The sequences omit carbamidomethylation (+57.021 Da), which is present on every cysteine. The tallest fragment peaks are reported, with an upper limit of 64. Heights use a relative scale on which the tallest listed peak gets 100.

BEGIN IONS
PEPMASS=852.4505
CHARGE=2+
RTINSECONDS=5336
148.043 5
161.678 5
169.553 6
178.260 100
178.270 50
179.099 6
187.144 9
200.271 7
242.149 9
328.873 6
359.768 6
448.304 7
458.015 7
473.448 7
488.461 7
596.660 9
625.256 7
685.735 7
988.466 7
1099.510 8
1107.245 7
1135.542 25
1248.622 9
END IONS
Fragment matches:
- y8, 988.466
- y9, 1135.542
- y10, 1248.622
- a2, 187.144
Putative peptide: TLLQIFEDNLLNDR
Confidence: 60%
Precursor neutral mass: 1702.886 Da

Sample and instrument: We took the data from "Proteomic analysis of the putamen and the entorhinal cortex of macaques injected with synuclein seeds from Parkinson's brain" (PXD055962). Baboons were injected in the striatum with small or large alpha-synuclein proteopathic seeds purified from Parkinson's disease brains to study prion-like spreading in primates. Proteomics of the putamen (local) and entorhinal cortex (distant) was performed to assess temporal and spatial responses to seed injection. Protease: trypsin. The measurements used Orbitrap Fusion Lumos as the mass spectrometer and HCD for fragmentation.